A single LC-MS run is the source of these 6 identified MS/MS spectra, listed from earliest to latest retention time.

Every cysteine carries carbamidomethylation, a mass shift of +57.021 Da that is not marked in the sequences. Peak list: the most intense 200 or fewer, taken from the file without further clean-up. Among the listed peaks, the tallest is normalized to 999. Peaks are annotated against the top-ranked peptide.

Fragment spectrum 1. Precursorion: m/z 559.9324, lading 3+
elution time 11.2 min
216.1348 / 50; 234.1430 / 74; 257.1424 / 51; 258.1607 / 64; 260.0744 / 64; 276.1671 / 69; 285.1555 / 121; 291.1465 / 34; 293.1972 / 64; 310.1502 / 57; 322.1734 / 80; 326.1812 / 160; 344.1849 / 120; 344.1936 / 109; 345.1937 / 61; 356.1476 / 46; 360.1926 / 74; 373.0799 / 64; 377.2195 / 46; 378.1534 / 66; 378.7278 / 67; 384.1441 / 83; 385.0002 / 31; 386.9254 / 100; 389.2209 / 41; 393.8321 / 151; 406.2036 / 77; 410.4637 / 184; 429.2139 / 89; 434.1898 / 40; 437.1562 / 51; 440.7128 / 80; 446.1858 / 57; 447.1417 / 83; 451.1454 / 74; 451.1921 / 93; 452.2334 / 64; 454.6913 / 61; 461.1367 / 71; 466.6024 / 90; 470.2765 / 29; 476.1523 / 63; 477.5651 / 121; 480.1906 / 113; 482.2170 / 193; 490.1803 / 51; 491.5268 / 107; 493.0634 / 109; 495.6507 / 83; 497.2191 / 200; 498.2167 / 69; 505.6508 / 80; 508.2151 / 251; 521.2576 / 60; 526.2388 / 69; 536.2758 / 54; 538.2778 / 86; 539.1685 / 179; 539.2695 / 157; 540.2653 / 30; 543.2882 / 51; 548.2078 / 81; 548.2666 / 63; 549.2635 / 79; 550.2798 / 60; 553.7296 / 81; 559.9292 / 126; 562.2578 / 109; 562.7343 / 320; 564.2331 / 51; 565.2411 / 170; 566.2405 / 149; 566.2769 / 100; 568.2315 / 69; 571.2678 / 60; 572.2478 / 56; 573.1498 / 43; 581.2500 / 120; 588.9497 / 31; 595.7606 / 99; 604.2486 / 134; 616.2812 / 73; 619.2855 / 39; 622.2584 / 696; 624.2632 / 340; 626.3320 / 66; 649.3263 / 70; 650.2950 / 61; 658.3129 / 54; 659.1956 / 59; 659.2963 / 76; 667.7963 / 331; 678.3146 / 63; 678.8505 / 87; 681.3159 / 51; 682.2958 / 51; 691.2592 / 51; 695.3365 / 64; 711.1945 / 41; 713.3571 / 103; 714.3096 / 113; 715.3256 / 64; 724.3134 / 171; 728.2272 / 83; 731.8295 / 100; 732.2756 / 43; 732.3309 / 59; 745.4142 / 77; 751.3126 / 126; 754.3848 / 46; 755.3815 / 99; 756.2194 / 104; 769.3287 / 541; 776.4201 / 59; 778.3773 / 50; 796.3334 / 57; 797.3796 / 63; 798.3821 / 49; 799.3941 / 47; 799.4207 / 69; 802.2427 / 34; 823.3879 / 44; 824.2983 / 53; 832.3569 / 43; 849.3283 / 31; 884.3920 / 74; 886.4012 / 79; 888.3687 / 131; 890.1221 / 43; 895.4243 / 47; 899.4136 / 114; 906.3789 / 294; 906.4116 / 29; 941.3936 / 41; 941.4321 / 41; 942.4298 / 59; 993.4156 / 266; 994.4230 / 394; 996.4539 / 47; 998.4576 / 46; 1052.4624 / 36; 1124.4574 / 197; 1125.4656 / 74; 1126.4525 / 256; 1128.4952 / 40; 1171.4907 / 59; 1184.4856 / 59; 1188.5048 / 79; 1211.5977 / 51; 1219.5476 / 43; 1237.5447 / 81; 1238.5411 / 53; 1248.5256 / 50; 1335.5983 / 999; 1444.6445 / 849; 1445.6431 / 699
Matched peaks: [(234.14, "y2"), (451.19, "y4"), (508.22, "y5"), (565.24, "y6"), (622.26, "y7"), (769.33, "y8"), (906.38, "y9"), (993.42, "y10"), (497.22, "y10(2+)"), (1124.46, "y11"), (562.73, "y11(2+)"), (1237.54, "y12"), (619.29, "y12(2+)"), (667.80, "y13(2+)"), (731.83, "y14(2+)"), (216.13, "b2"), (344.19, "b3"), (1444.64, "b14"), (548.21, "y6-NH3"), (604.25, "y7-H2O"), (751.31, "y8-H2O"), (888.37, "y9-H2O"), (553.73, "y11-H2O(2+)"), (1219.55, "y12-H2O"), (659.30, "y13-NH3(2+)"), (326.18, "b3-H2O"), (754.38, "b7-H2O"), (755.38, "b7-NH3"), (548.27, "b10-H2O(2+)"), (714.31, "b14-NH3(2+)"), (559.93, "precursor(3+)"), (429.21, "int PIMS"), (566.28, "int PIMSH"), (732.33, "y14(2+) isotope"), (1125.47, "y11 isotope"), (1238.54, "y12 isotope"), (1445.64, "b14 isotope")]
Proposed peptide: SKQPIMSHFGGGGCSK
Probability: 0.99
Theoretical neutral mass: 1676.7763 Da
Cleavages seen: 12 of 15

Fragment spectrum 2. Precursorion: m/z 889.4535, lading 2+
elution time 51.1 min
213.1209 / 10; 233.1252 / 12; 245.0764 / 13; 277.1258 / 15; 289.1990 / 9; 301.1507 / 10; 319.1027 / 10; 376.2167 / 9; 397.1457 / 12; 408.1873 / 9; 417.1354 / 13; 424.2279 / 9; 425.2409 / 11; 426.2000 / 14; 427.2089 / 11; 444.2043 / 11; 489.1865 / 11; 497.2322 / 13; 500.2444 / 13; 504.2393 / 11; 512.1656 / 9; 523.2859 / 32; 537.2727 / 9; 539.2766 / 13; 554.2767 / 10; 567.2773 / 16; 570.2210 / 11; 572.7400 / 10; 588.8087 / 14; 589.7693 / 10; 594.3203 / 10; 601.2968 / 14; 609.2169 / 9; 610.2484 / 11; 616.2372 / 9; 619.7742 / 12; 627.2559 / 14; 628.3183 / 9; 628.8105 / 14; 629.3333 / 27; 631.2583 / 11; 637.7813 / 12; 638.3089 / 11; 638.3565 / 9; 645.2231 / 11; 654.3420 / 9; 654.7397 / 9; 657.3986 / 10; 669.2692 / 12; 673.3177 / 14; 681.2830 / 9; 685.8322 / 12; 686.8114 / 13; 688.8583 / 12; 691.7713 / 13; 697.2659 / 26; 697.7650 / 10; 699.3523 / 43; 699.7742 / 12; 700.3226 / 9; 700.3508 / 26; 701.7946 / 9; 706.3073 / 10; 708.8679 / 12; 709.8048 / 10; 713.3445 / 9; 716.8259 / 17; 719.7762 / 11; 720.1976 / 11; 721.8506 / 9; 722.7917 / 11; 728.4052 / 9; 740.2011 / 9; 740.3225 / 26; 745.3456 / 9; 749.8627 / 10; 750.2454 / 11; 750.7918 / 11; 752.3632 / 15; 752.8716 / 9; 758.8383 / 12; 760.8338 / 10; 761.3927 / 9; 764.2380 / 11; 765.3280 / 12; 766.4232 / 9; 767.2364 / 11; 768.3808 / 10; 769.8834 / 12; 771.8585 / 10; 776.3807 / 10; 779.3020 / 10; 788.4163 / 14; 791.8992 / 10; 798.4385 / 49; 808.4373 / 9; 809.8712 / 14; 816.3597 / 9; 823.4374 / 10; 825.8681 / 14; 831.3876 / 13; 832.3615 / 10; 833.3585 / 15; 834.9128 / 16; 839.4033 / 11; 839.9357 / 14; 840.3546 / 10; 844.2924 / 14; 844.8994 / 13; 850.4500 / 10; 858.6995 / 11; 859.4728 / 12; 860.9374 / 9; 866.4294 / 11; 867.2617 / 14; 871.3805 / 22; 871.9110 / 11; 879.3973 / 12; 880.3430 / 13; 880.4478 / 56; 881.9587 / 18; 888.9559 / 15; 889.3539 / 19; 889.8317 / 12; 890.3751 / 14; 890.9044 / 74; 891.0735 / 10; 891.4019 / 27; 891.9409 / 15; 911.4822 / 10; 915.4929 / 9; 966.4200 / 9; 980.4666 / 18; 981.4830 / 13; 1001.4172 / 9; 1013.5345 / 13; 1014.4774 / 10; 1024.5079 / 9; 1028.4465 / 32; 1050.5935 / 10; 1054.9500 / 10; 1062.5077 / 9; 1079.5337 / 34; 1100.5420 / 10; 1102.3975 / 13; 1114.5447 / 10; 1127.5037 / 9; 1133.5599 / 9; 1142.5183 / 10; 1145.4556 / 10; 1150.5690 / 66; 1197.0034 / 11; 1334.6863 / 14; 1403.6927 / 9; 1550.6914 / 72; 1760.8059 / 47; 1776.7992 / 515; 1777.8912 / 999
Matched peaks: [(376.22, "y4"), (523.29, "y5"), (980.47, "y10"), (1079.53, "y11"), (1150.57, "y12"), (1334.69, "y14"), (444.20, "b4"), (628.32, "b6"), (798.44, "b8"), (752.36, "b15(2+)"), (1062.51, "y11-NH3"), (1133.56, "y12-NH3"), (567.28, "y12-NH3(2+)"), (426.20, "b4-H2O"), (497.23, "b5-H2O"), (880.45, "precursor-H2O(2+)"), (1777.89, "precursor"), (752.87, "b15(2+) isotope")]
Proposed peptide: KEADAIAVDGGEVFTAGK
Probability: 0.90
Theoretical neutral mass: 1776.8894 Da
Cleavages seen: 7 of 17

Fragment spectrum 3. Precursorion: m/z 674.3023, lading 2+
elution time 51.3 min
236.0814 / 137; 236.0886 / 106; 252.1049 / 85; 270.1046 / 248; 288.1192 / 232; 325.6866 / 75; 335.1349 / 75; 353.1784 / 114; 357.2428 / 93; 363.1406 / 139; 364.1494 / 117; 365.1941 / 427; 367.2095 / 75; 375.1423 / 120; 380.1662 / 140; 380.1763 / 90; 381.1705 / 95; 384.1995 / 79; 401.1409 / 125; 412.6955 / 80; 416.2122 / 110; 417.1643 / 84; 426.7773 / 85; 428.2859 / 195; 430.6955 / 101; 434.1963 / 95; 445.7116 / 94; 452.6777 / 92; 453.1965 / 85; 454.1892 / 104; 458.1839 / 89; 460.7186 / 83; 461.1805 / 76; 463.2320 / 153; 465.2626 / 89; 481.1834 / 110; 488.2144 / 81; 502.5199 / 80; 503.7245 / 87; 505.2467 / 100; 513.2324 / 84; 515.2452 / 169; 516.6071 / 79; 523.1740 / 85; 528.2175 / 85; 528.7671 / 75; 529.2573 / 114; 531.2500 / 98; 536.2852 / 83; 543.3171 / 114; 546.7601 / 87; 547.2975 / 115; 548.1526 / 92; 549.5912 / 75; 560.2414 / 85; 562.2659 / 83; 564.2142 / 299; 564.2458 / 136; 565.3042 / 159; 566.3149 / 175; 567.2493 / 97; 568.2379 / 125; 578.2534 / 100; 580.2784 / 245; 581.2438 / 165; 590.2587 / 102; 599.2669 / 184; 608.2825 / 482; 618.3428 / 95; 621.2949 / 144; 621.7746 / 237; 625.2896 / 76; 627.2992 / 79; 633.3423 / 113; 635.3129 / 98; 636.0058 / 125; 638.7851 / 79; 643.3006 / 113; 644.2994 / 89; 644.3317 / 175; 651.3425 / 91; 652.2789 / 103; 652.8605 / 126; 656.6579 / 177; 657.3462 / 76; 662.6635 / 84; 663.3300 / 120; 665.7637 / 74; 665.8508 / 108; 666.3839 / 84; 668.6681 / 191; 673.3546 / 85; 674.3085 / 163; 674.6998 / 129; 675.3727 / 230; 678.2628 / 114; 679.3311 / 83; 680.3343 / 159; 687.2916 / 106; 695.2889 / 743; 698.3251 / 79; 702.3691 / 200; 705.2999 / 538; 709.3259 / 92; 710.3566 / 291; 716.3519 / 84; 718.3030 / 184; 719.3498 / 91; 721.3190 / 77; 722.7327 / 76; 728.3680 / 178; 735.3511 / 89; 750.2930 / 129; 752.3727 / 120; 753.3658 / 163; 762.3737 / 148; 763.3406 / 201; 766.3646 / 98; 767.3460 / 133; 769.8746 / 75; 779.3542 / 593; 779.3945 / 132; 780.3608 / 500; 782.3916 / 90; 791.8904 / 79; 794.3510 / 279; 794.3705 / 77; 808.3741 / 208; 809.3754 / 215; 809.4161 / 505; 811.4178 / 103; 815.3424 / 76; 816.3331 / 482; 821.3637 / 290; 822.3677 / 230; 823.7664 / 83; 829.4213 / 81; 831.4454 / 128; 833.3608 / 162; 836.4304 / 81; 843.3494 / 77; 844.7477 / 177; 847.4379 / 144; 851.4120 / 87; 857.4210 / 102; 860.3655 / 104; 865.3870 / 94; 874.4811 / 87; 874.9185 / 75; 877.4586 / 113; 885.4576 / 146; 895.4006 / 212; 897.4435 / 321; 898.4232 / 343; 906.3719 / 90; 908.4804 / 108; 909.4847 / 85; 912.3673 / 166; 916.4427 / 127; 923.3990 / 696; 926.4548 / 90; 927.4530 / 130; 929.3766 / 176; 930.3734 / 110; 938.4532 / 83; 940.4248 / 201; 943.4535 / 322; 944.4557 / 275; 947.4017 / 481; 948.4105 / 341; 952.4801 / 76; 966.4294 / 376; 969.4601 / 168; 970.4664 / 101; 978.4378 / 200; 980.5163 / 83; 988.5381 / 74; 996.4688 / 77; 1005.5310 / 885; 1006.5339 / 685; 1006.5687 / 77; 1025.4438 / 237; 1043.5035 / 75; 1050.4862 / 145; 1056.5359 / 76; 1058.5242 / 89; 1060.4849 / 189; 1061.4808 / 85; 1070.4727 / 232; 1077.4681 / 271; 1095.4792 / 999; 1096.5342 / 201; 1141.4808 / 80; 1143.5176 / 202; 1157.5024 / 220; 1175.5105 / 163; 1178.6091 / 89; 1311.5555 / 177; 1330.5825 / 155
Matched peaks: [(568.24, "y4"), (705.30, "y5"), (833.36, "y6"), (947.40, "y7"), (1060.48, "y8"), (1175.51, "y9"), (638.79, "y10(2+)"), (288.12, "b3"), (515.25, "b5"), (643.30, "b6"), (966.43, "b8"), (1095.48, "b9"), (621.77, "b10(2+)"), (364.15, "y3-H2O"), (687.29, "y5-H2O"), (815.34, "y6-H2O"), (816.33, "y6-NH3"), (929.38, "y7-H2O"), (1157.50, "y9-H2O"), (270.10, "b3-H2O"), (625.29, "b6-H2O"), (763.34, "b7-NH3"), (1077.47, "b9-H2O"), (938.45, "a8"), (380.17, "int NQH"), (581.24, "int QHWE"), (644.30, "b6 isotope"), (930.37, "y7-H2O isotope"), (948.41, "y7 isotope"), (1061.48, "y8 isotope")]
Proposed peptide: ATDLNQHWEFS
Probability: 0.99
Theoretical neutral mass: 1346.5891 Da
Cleavages seen: 10 of 10

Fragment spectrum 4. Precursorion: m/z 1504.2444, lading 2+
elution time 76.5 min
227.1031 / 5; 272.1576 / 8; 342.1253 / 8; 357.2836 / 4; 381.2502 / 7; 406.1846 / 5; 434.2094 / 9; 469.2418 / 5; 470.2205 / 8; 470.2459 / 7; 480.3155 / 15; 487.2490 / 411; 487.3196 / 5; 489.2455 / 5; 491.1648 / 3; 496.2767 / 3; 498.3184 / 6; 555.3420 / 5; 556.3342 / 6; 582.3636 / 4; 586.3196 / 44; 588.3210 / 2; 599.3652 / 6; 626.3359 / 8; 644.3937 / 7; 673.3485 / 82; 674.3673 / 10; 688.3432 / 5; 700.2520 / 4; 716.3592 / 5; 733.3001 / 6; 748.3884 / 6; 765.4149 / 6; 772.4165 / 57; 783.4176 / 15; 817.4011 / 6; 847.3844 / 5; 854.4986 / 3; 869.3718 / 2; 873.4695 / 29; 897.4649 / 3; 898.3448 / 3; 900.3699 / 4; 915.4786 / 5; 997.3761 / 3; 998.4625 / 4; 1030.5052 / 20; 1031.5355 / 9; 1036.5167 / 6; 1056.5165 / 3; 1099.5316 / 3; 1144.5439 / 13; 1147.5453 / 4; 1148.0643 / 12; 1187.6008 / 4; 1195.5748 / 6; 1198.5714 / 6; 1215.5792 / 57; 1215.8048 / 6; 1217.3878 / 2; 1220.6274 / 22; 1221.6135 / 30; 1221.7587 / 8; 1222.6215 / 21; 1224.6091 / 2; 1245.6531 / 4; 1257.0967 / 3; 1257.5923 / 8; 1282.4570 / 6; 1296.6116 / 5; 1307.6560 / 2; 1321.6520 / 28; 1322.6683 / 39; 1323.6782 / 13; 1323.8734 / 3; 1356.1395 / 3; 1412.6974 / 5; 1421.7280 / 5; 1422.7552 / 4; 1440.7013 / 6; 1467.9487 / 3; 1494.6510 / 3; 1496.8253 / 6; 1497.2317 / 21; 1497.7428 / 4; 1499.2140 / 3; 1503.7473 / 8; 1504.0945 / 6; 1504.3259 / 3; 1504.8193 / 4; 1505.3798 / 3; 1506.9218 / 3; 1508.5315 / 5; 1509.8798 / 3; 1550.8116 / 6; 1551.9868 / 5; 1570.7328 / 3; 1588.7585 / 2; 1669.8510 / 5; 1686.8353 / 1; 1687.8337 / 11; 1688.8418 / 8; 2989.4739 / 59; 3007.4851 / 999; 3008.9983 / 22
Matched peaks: [(487.25, "y4"), (586.32, "y5"), (673.35, "y6"), (772.42, "y7"), (873.47, "y8"), (1036.52, "y9"), (1220.63, "y11"), (1321.65, "y12"), (1147.55, "y21(2+)"), (498.32, "b5"), (599.37, "b6"), (915.48, "b9"), (1030.51, "b10"), (1144.54, "b11"), (1215.58, "b12"), (1440.70, "b14"), (1686.84, "b16"), (469.24, "y4-H2O"), (470.22, "y4-NH3"), (1296.61, "y24-NH3(2+)"), (381.25, "b4-H2O"), (480.32, "b5-H2O"), (783.42, "b8-H2O"), (897.46, "b9-H2O"), (1198.57, "b12-NH3"), (1570.73, "b15-NH3"), (1412.70, "a14"), (3007.49, "precursor")]
Proposed peptide: AIITVTDSNDNAPQFVTPSYTVSVPENK
Probability: 0.90
Theoretical neutral mass: 3006.4822 Da
Cleavages seen: 16 of 27

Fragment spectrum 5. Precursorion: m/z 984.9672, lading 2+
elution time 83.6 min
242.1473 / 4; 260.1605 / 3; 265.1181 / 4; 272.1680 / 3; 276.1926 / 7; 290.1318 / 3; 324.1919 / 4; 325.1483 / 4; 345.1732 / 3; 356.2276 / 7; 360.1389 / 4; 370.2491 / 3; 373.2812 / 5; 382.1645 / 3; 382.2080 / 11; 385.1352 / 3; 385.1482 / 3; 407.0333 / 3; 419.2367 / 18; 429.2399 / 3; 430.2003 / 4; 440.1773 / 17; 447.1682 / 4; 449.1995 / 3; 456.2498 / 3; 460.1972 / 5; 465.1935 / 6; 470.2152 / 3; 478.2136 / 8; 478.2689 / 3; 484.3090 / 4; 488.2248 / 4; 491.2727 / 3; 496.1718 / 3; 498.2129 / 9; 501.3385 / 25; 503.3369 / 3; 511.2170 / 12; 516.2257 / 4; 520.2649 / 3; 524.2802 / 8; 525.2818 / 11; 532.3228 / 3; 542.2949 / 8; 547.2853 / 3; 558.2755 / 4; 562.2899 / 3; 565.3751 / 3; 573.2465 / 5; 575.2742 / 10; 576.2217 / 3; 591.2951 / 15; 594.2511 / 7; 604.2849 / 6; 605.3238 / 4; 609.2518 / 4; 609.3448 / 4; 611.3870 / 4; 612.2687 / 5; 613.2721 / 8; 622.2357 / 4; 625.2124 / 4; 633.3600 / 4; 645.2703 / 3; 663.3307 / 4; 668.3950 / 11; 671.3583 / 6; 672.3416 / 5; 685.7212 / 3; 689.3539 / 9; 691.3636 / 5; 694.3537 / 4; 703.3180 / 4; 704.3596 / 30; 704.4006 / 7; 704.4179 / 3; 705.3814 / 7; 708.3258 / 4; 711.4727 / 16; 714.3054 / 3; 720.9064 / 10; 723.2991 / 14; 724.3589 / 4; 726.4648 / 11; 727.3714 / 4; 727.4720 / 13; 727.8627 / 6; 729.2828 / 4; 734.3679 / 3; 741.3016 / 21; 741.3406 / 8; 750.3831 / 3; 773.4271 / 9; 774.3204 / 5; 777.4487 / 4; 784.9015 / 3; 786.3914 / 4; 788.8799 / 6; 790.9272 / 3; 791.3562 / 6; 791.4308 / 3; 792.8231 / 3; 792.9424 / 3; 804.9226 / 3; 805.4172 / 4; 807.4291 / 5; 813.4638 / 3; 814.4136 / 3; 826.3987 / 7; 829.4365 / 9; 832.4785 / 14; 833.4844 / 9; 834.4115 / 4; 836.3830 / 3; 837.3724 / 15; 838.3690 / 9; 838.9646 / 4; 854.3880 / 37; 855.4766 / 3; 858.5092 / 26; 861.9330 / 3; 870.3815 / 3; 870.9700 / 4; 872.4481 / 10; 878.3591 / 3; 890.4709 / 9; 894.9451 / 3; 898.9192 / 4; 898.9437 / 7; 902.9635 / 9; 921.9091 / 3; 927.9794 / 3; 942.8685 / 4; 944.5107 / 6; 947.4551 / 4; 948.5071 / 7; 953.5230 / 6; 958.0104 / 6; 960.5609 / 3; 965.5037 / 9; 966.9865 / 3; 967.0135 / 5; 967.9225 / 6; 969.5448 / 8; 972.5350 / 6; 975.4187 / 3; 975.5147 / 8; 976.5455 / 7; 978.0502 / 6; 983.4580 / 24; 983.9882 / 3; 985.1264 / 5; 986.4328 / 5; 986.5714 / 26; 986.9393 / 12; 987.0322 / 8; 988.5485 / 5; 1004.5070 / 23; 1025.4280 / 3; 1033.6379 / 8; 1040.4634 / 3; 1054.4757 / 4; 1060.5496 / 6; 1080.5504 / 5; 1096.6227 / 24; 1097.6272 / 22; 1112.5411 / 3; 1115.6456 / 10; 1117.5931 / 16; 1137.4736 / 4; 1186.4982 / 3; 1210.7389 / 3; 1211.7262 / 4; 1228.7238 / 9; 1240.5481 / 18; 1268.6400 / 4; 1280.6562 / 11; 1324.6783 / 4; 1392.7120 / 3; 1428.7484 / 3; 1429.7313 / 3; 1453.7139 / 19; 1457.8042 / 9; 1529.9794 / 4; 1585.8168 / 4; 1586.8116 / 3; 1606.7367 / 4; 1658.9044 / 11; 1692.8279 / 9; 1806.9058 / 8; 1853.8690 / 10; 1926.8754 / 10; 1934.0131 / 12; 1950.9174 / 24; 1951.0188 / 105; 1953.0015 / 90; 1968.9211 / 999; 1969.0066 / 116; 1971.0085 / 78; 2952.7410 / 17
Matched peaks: [(478.21, "y4"), (591.30, "y5"), (832.48, "y7"), (1324.68, "y11"), (1453.71, "y12"), (898.94, "y15(2+)"), (1853.87, "y16"), (516.23, "b5"), (645.27, "b6"), (774.32, "b7"), (1137.47, "b10"), (1606.74, "b14"), (345.17, "y3-H2O"), (460.20, "y4-H2O"), (385.14, "b4-H2O"), (498.21, "b5-H2O"), (1968.92, "precursor"), (833.48, "y7 isotope")]
Proposed peptide: DGTELEETFDKIIDESK
Probability: 0.90
Theoretical neutral mass: 1967.9211 Da
Cleavages seen: 9 of 16
Probable co-eluting peptide: IGAAASAFYINDAATLFPR, 2+, precursor 985.01. Ions: y3 419.24, y4 532.32, b7 542.29, y8 890.47, b10 965.50, y10 1117.59, y11 1280.66

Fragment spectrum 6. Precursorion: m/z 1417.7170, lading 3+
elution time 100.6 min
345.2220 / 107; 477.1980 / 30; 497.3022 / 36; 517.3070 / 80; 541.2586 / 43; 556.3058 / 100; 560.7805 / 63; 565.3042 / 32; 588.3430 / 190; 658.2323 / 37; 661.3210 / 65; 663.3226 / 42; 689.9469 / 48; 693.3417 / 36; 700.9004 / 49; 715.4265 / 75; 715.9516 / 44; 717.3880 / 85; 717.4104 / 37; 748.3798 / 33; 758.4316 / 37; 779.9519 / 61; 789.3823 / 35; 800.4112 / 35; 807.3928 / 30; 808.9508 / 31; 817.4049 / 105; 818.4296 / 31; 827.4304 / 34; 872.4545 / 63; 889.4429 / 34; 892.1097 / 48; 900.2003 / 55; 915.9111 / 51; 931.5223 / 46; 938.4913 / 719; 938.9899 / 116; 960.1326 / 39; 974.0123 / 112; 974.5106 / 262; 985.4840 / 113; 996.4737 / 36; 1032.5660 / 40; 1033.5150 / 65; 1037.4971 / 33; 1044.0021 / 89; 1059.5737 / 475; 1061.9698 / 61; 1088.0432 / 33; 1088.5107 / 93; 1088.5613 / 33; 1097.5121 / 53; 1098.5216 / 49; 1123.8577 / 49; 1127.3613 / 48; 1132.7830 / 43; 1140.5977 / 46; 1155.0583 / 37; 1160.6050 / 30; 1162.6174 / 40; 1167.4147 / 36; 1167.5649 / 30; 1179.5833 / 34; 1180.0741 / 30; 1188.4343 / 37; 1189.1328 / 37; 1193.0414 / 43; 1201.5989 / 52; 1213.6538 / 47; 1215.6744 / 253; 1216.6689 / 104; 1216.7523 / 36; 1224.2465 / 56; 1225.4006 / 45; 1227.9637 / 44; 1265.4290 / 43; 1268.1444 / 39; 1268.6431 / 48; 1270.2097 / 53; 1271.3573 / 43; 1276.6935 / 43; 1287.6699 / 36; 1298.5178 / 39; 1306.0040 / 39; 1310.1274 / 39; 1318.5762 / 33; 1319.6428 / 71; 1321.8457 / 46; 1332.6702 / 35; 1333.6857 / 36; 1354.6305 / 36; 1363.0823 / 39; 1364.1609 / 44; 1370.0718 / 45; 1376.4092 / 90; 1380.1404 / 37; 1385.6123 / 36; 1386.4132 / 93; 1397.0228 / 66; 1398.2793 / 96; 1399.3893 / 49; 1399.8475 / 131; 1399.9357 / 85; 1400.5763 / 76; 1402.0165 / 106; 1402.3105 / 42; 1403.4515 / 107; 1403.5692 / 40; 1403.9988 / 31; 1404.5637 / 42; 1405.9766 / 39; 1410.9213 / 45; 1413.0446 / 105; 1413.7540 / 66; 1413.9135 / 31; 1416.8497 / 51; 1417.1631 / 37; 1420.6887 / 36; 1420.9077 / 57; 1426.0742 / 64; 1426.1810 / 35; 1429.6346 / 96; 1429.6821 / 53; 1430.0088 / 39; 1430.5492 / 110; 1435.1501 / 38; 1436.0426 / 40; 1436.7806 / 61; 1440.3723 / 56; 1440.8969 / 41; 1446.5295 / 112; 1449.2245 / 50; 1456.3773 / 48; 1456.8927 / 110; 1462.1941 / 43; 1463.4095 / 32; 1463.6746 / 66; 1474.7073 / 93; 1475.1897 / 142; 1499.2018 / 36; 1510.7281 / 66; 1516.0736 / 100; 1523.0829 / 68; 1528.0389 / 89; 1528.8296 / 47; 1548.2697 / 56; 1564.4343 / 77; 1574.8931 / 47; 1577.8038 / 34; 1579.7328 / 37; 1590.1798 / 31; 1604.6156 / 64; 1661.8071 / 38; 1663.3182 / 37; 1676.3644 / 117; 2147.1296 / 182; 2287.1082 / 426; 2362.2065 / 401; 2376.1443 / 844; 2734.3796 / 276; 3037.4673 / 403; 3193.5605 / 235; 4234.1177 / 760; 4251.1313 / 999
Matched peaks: [(345.22, "y3"), (517.31, "y5"), (588.34, "y6"), (717.39, "y7"), (818.43, "y8"), (931.52, "y9"), (1059.57, "y10"), (1215.67, "y12"), (1528.83, "y15"), (938.49, "y18(2+)"), (974.01, "y19(2+)"), (2147.13, "y21"), (1268.14, "y25(2+)"), (2734.38, "y27"), (1449.22, "y28(2+)"), (556.31, "b5"), (985.48, "b9"), (2376.14, "b22"), (2287.11, "b21-H2O"), (4251.13, "precursor"), (477.20, "int PYSE"), (661.32, "int PYSEAI"), (938.99, "y18(2+) isotope"), (1216.67, "y12 isotope"), (1268.64, "y25(2+) isotope")]
Proposed peptide: VQLSQSLDNLQQYAQTASESLAPYSEAIGVQLTEATAAVR
Probability: 0.90
Theoretical neutral mass: 4250.1343 Da
Cleavages seen: 17 of 39

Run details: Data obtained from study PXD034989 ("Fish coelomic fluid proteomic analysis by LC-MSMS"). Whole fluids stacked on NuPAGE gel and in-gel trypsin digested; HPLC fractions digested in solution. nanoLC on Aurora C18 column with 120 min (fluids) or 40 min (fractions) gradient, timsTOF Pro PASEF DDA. The digestion used trypsin. Measurements were performed with timsTOF Pro as the instrument.